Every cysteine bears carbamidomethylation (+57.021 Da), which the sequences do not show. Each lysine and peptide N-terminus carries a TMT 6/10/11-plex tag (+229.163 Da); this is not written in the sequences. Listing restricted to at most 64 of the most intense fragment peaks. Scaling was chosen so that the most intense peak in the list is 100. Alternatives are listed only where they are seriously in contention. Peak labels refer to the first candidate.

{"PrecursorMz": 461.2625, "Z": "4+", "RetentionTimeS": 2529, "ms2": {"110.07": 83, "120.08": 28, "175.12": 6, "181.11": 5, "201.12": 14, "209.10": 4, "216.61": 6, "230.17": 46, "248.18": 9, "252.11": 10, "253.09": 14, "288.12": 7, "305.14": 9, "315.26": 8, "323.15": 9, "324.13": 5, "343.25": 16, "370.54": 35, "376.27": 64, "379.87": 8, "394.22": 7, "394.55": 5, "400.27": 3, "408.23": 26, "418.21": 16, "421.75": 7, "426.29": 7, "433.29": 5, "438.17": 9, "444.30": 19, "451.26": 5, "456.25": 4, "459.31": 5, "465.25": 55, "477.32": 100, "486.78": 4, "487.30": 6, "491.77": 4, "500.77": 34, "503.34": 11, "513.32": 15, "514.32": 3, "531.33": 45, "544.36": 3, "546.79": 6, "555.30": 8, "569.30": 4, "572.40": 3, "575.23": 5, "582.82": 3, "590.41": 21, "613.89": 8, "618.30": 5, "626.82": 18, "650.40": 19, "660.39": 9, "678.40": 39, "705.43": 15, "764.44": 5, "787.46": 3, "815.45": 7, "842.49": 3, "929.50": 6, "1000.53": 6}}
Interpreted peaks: 376.27 [y1] | 477.32 [y2] | 590.41 [y3] | 705.43 [y4] | 842.49 [y5] | 421.75 [y5^2+] | 582.82 [y8^2+] | 343.25 [b1] | 444.30 [b2] | 531.33 [b3] | 678.40 [b4] | 815.45 [b5] | 408.23 [b5^2+] | 929.50 [b6] | 465.25 [b6^2+] | 1000.53 [b7] | 500.77 [b7^2+] | 569.30 [b8^2+] | 379.87 [b8^3+] | 626.82 [b9^2+] | 418.21 [b9^3+] | 459.31 [y2-H2O] | 572.40 [y3-H2O] | 426.29 [b2-H2O] | 513.32 [b3-H2O] | 660.39 [b4-H2O] | 456.25 [b6-H2O^2+] | 491.77 [b7-H2O^2+] | 618.30 [b9-NH3^2+] | 315.26 [a1] | 503.34 [a3] | 650.40 [a4] | 181.11 [int(AH-CO)] | 209.10 [int(AH)] | 252.11 [int(HN)] | 253.09 [int(HD)] | 323.15 [int(HNA)] | 324.13 [int(AHD)] | 438.17 [int(NAHD)] | 110.07 [imm(H)] | 120.08 [imm(F)] | 230.17 [intact tag]
What it could be: {"LTSFHNAHDLTK": "firm"}
Monoisotopic mass: 1841.0201 Da | Precursor error: +0.4 ppm | Matched intensity: 83% | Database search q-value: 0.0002

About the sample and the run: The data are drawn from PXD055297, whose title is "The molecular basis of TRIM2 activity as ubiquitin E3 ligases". The study covers Homo sapiens and Mus musculus. Sample conditions: method: TMT isobaric labelling, high pH reversed-phase fractionation, nanoLC-MS/MS DDA; fraction: fraction 3. Digestion enzyme: trypsin. Fragmented by HCD.